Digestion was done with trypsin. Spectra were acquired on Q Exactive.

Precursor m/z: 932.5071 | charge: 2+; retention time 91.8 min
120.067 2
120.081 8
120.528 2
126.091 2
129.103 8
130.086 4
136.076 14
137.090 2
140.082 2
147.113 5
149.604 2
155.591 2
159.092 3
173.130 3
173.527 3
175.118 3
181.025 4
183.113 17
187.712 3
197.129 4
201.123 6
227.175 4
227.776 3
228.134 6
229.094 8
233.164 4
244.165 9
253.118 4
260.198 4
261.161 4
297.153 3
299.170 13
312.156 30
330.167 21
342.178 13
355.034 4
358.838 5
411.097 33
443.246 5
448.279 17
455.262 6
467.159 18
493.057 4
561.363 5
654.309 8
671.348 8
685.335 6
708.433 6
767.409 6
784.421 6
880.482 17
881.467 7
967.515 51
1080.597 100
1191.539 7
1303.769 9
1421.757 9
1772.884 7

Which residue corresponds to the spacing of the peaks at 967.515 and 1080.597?
Gap 113.082: leucine or isoleucine (L/I), residue mass 113.084.

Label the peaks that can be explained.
{"147.11": "y1", "260.20": "y2", "448.28": "y4", "561.36": "y5", "708.43": "y6", "880.48": "y8", "967.52": "y9", "1080.60": "y10", "1421.76": "y13", "201.12": "b2", "330.17": "b3", "784.42": "b7", "129.10": "y1-18", "130.09": "y1-17", "183.11": "b2-18", "312.16": "b3-18", "654.31": "b6-17", "173.13": "a2", "227.18": "II internal", "228.13": "IN internal", "229.09": "NN internal", "233.16": "FL-28 internal", "261.16": "FL internal", "342.18": "INN internal", "455.26": "INNI internal", "120.08": "immonium F"}

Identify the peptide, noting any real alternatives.
LSEINNIISGDFLSTLK
P(correct): 99%
Close rivals: none in contention